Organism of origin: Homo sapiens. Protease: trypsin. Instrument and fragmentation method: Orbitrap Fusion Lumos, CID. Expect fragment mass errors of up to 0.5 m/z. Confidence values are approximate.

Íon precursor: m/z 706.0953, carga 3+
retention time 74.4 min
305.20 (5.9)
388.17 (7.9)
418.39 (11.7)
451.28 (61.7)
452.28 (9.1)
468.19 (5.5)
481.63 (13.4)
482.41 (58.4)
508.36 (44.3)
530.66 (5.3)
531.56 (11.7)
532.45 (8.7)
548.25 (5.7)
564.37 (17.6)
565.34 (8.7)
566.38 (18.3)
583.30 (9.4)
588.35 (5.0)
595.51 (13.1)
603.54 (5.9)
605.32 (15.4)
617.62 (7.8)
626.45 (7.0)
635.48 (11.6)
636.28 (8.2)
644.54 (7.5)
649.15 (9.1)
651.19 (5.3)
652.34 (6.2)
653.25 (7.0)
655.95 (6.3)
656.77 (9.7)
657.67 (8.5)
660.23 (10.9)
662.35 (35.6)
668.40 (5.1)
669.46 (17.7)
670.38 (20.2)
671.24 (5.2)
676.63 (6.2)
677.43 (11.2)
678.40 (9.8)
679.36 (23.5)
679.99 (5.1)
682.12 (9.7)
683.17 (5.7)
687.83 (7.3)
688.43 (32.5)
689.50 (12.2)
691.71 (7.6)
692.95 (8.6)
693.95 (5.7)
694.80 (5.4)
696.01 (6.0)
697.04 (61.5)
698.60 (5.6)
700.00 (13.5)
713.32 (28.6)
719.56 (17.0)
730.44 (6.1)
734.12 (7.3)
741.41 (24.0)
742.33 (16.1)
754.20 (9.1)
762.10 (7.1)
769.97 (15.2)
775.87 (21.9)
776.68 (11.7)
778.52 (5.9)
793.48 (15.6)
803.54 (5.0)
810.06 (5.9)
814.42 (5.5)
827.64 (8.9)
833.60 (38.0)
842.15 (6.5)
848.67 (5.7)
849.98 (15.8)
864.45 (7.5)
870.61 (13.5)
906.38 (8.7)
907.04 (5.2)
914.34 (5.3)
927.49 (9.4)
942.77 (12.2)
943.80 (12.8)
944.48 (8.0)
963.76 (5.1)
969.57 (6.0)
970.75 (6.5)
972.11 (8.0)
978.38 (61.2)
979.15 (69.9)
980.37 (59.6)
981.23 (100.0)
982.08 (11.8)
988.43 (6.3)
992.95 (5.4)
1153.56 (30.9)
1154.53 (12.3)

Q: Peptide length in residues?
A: Number of residues: 10.

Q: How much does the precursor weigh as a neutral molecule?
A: 2115.264 Da, calculated as (m/z − 1.00728) × 3.

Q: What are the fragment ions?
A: 451.28 is y1; 566.38 is y2; 679.36 is y3; 778.52 is y4; 927.49 is y5; 1153.56 is y7; 793.48 is y8 2+; 849.98 is y9 2+; 418.39 is b1; 963.76 is b3; 482.41 is b3 2+; 595.51 is b5 2+; 670.38 is b6 2+; 719.56 is b7 2+; 775.87 is b8 2+; 833.60 is b9 2+; 452.28 is y1 M+1; 1154.53 is y7 M+1

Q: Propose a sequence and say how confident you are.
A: (tmtpro)-LLK(tmtpro)PEC(mmts)VLDK(tmtpro)
ID confidence: almost certain

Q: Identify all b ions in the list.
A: b1, b3, b5, b6, b7, b8 and b9.

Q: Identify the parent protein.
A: Stalled ribosome sensor GCN1 (GCN1, Q92616), residues 927 to 936.

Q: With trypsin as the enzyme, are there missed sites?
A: The peptide contains none.

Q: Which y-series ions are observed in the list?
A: y1, y2, y3, y4, y5, y7, y8 and y9.